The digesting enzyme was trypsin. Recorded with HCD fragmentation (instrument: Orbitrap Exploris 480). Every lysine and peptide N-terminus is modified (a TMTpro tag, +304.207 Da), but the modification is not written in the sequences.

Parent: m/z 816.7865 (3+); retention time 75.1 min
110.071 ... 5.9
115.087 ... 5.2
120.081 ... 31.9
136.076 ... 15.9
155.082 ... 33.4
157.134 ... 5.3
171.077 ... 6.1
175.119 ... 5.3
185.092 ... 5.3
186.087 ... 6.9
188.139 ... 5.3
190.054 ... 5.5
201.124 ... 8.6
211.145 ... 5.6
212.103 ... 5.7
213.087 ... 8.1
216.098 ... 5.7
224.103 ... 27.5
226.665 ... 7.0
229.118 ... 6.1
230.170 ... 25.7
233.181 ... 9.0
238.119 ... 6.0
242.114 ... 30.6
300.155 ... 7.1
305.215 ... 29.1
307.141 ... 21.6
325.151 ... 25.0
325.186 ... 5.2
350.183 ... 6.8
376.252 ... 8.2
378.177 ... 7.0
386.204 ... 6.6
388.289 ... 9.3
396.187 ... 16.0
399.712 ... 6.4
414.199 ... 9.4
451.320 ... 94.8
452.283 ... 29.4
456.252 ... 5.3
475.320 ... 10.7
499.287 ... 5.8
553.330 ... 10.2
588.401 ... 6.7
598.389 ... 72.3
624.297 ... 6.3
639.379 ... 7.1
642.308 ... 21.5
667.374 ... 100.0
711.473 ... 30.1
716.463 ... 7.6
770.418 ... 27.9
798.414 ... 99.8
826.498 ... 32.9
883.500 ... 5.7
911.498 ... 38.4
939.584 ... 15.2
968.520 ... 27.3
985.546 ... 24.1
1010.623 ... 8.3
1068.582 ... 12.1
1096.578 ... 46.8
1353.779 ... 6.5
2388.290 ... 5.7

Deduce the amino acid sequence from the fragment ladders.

With a charge of 3+, the precursor at m/z 816.7865 amounts to 2447.338 Da as a neutral molecule.

Series: y; read from: C-terminus; start: water plus a proton (19.018):
y1 451.320: +432.302 = K(+304.21)
y2 598.389: +147.069 = F
y3 711.473: +113.084 = L/I
y4 826.498: +115.025 = D
y5 939.584: +113.086 = L/I
y6 1010.623: +71.039 = A
Mass difference, last y ion to MH+: 1437.72 = an open gap

Beginning at a proton (1.007), read the b ions from the N-terminus:
b1 452.283: +451.276 = F with the terminal +304.21
b2 553.330: +101.047 = T
b3 667.374: +114.044 = N
b4 798.414: +131.040 = M
b5 911.498: +113.084 = L/I
b6 968.520: +57.022 = G
b7 1096.578: +128.058 = Q

From b 1096.578, y 1010.623 and the neutral mass: 342.15 = an open gap

Result: FTNMLGQ[gap 342.15]ALDLFK, incomplete where a mass is shown. L is written for L/I.

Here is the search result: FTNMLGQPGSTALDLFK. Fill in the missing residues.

342.15: PGST, 342.154 by calculation
Peptide mass: 2447.338 Da (calculated).

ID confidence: 0.99
Ions assigned: 120.081 = immonium F; 155.082 = PG internal; 186.087 = GQ internal; 201.124 = LD-CO internal; 216.098 = TN internal; 224.103 = PGS-H2O internal; 229.118 = LD internal; 242.114 = PGS internal; 300.155 = ALD internal; 305.215 = tag ion; 414.199 = PGSTA internal; 451.320 = y1+; 452.283 = b1+; 553.330 = b2+; 598.389 = y2+; 639.379 = a3+; 667.374 = b3+; 711.473 = y3+; 770.418 = a4+; 798.414 = b4+; 826.498 = y4+; 883.500 = a5+; 911.498 = b5+; 939.584 = y5+; 968.520 = b6+; 1010.623 = y6+; 1068.582 = a7+; 1096.578 = b7+